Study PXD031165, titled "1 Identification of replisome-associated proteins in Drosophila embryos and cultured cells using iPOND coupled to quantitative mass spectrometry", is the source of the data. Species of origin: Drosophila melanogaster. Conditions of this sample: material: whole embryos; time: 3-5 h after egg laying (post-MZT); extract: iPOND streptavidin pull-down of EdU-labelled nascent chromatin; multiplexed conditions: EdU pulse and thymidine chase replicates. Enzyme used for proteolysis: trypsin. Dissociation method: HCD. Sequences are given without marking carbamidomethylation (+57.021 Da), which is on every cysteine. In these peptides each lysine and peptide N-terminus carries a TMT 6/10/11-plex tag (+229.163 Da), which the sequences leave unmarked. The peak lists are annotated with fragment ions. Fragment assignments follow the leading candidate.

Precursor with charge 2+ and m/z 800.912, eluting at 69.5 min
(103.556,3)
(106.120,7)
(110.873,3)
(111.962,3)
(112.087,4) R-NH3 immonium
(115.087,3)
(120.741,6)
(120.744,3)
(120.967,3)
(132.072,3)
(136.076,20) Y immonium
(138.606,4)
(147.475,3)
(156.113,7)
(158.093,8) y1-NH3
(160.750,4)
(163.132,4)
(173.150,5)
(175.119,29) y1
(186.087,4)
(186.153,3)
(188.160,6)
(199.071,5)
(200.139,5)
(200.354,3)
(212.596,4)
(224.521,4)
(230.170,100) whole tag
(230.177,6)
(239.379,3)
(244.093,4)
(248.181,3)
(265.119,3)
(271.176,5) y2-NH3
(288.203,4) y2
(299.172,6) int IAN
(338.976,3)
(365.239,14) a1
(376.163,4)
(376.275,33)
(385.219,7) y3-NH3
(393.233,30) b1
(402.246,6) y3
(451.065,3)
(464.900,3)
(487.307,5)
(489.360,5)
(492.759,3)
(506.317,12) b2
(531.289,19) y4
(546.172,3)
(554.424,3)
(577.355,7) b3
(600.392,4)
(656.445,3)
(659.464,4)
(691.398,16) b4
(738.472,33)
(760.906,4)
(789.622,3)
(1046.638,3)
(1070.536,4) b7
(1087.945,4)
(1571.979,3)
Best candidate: YIANYTDENIR
ID confidence: firm, 99%
Alternative assignments: none found
Mods: only the fixed ones
Formula: C68[13C]4H110N17[15N]O23
Calculated mass: 1599.8096 Da
Bonds covered: 8 of 10
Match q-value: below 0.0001
Stretches of unproven order: Y5-D7